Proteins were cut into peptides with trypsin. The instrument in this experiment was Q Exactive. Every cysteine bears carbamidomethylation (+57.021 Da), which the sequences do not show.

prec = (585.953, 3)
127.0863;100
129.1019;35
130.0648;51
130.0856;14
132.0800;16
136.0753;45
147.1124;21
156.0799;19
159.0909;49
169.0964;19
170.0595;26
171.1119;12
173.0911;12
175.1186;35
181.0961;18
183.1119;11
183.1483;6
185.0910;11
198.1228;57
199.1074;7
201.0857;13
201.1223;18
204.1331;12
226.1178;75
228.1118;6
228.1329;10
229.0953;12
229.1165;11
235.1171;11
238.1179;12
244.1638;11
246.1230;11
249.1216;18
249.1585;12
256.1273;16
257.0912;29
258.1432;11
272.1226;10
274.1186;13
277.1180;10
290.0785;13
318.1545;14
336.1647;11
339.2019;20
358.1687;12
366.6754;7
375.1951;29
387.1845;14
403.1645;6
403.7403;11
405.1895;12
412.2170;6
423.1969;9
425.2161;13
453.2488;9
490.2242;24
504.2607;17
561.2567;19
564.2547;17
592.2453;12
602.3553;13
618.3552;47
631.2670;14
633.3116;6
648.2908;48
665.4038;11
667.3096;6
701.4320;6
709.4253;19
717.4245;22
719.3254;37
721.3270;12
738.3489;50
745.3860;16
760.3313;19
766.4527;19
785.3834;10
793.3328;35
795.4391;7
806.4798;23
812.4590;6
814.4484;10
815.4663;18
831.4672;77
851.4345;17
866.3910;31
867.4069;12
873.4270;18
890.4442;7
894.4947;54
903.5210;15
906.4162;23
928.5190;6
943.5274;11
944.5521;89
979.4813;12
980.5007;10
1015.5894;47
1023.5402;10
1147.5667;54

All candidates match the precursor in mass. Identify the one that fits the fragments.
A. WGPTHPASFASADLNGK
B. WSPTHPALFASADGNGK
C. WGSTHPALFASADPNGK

(B)

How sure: 0.99
Fragment ions: 147.1124 y1 | 204.1331 y2 | 375.1951 y4 | 490.2242 y5 | 561.2567 y6 | 648.2908 y7 | 719.3254 y8 | 866.3910 y9 | 979.4813 y10 | 1147.5667 y12 | 785.3834 y16^2 | 274.1186 b2 | 890.4442 b8 | 129.1019 y1-H2O | 130.0856 y1-NH3 | 358.1687 y4-NH3 | 631.2670 y7-NH3 | 246.1230 a2 | 159.0909 imm(W)